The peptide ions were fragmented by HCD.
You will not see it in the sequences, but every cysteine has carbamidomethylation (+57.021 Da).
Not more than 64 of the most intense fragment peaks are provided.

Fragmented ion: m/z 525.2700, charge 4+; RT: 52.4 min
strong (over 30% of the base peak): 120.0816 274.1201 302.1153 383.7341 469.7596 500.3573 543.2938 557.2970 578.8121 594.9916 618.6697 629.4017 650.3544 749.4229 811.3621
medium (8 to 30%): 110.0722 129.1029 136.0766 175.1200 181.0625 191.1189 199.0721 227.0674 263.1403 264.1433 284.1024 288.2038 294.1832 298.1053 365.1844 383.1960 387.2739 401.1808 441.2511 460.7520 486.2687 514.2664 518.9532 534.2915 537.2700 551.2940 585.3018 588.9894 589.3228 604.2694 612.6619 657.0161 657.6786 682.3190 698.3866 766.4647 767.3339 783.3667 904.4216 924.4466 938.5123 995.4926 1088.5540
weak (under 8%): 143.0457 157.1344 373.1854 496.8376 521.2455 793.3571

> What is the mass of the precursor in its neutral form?
Mass (neutral) 2097.051 Da, computed as (m/z − 1.00728) × 4.

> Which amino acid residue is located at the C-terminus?
Arginine, written R.

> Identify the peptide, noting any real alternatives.
EDALDRELAFGDHELVIR
Conf.: 90%

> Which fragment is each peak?
110.0722 (imm. H) | 120.0816 (imm. F) | 175.1200 (y1) | 227.0674 (b2-H2O) | 288.2038 (y2) | 298.1053 (b3-H2O) | 383.7341 (y6 2+) | 387.2739 (y3) | 401.1808 (internal DRE) | 441.2511 (y7 2+) | 460.7520 (y8-H2O 2+) | 469.7596 (y8 2+) | 500.3573 (y4) | 514.2664 (internal LDRE) | 518.9532 (y13 3+) | 534.2915 (y9-H2O 2+) | 543.2938 (y9 2+) | 557.2970 (y14 3+) | 578.8121 (y10 2+) | 594.9916 (y15 3+) | 618.6697 (y16 3+) | 629.4017 (y5) | 657.0161 (y17 3+) | 682.3190 (b6-H2O) | 766.4647 (y6) | 811.3621 (b7-H2O) | 924.4466 (b8-H2O) | 938.5123 (y8) | 995.4926 (b9-H2O)

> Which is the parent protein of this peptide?
Sodium/hydrogen exchanger 6 (SLC9A6, Q92581), residues 658 to 675.